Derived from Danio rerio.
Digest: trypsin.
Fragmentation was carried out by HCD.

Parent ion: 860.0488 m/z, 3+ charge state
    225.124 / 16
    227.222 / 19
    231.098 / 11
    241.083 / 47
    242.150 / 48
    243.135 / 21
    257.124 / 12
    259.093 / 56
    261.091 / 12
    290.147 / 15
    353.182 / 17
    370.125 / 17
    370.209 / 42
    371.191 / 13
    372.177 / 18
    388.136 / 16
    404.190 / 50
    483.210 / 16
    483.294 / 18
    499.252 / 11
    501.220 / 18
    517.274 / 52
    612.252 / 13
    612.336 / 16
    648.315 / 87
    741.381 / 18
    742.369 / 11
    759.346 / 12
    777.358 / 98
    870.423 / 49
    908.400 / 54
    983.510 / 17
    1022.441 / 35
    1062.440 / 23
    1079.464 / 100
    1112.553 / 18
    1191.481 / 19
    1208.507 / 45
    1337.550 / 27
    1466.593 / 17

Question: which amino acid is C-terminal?
Arginine, symbol R.

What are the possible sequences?
IQQLEEELEEEQ[+0.9840]GNMEMLNDR (99%)

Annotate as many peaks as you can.
290.15: y2 +DR
404.19: y3 +N
517.27: y4 +L
648.32: y5 +M
777.36: y6 +E
908.40: y7 +M
1022.44: y8 +N
1079.46: y9 +G
1208.51: y10 +Q[+0.9840]
1337.55: y11 +E
1466.59: y12 +E
242.15: b2 +IQ
370.21: b3 +Q
483.29: b4 +L
612.34: b5 +E
741.38: b6 +E
870.42: b7 +E
983.51: b8 +L
1112.55: b9 +E
759.35: y6-H2O
1062.44: y9-NH3
1191.48: y10-NH3
225.12: b2-NH3
353.18: b3-NH3
231.10: internal EE-CO
241.08: internal EE-H2O
243.14: internal LE
257.12: internal QQ
259.09: internal EE
261.09: internal ME
370.13: internal EEE-H2O
371.19: internal QLE
372.18: internal LEE
388.14: internal EEE
499.25: internal QQLE
501.22: internal LEEE

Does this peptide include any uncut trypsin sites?
None.